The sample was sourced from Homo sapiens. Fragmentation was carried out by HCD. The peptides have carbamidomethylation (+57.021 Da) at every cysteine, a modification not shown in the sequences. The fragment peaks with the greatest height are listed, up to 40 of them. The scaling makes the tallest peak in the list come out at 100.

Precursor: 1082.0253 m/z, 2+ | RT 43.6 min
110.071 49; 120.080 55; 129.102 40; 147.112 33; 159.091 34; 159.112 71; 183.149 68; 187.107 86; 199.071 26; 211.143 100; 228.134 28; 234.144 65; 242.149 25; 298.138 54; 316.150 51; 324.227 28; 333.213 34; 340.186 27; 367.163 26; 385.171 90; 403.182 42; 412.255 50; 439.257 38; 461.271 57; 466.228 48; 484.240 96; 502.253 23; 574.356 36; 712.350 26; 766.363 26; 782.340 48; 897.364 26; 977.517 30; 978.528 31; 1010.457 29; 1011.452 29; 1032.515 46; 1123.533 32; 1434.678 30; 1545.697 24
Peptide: SVESVVQCEIDEDVIQVSK (0.99)
Mods: only the fixed ones
Theoretical neutral mass: 2162.0413 Da
Precursor mass error: -2.4 ppm
Explained intensity: 55%
From protein: Spermidine synthase (SRM, P19623)
Protein's organism: Homo sapiens
Order not fixed by the main ion series: S1-V2, V6-Q7, C8-I10, D11-V14
Peak annotations: y1-18 at 129.10 | y1 at 147.11 | a2 at 159.11 | b2 at 187.11 | internal VQ at 228.13 | y2 at 234.14 | internal IQ at 242.15 | b3-18 at 298.14 | b3 at 316.15 | y3 at 333.21 | b4-18 at 385.17 | b4 at 403.18 | y4 at 461.27 | b5-18 at 484.24 | b5 at 502.25 | y5 at 574.36 | b7-17 at 712.35 | y9 at 1032.52 | y12 at 1434.68 | y13-17 at 1545.70